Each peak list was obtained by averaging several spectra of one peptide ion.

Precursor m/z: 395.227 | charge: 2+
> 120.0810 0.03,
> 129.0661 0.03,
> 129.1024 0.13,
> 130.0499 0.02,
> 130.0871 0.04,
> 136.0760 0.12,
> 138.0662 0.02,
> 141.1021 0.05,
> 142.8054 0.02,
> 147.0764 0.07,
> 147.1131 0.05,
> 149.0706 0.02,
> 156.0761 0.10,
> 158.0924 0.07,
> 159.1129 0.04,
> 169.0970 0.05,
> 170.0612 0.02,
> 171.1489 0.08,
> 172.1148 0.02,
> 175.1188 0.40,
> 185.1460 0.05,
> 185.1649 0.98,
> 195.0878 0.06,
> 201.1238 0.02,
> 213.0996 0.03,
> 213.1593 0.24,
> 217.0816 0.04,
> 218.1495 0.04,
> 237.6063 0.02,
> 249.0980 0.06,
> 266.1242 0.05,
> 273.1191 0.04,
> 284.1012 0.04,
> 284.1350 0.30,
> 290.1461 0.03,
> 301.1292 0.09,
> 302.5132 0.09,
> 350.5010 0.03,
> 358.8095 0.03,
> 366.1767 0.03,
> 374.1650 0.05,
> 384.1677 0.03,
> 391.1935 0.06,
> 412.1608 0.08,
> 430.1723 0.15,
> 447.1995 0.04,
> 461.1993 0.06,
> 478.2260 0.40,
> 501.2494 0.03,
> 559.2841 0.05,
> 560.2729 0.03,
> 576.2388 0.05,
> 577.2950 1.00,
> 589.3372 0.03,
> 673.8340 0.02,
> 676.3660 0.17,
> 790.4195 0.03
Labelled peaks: y1 = 175.1188; y2 = 290.1461; y3 = 391.1935; y4 = 478.2260; y5 = 577.2950; y6 = 676.3660; b2 = 213.1593; y1-NH3 = 158.0924; y2-NH3 = 273.1191; y3-NH3 = 374.1650; y4-NH3 = 461.1993; y5-H2O = 559.2841; y5-NH3 = 560.2729; a2 = 185.1649; internal TD = 217.0816
Proposed sequence: LVVSTDR
Probability: 0.99
PTMs: none | Monoisotopic mass: 788.4392 Da | Share of listed intensity explained: 61% | Bonds covered: 6 of 6

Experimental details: The sample was obtained from Escherichia coli. Spectra were acquired by HCD fragmentation.